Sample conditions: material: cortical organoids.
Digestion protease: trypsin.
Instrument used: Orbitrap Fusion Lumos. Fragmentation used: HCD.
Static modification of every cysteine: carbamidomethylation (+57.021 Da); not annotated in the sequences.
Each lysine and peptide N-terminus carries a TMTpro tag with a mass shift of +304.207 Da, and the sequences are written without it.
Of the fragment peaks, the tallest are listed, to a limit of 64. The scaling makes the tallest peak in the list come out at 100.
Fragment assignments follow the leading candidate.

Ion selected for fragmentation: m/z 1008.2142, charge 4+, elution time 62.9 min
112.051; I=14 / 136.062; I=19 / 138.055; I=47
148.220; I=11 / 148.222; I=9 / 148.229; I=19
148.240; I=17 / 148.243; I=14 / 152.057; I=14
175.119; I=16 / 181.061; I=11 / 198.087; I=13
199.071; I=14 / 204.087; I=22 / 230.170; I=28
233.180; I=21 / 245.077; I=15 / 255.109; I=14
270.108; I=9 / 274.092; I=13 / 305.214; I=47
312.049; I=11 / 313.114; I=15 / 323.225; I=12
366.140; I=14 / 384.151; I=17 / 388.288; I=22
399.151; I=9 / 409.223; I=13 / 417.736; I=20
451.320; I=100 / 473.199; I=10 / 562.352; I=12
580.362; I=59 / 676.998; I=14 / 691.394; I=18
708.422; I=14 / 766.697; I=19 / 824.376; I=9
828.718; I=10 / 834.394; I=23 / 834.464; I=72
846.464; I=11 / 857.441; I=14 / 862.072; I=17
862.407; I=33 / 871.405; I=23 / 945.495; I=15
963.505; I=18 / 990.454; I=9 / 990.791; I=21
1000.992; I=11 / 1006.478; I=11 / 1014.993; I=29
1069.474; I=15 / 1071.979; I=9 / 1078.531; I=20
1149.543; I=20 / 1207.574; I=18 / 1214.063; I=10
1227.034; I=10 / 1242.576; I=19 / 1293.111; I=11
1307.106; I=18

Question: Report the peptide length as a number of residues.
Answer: 27 residues.

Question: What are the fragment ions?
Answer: 245.077 [int. ED], 270.108 [int. PGD], 305.214 [tag ion], 399.151 [int. EPGD], 417.736 [y5-H3PO4++], 451.320 [y1+], 562.352 [y2-H2O+], 580.362 [y2+], 676.998 [b12+++], 691.394 [y3-NH3+], 708.422 [y3+], 766.697 [b15+++], 824.376 [b4+], 828.718 [b17+++], 834.464 [y5-H3PO4+], 857.441 [b9++], 871.405 [b18+++], 963.505 [y6-H3PO4+], 990.454 [b21+++], 990.791 [b21+++ M+1], 1006.478 [b12-NH3++], 1014.993 [b12++], 1078.531 [y7-H3PO4+], 1149.543 [b15++], 1207.574 [y8-H3PO4+], 1214.063 [b16++], 1242.576 [b17++]

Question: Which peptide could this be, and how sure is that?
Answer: TECEGKREDEGEPGDEGQLEDEGS[Phospho]QEK, probability 99%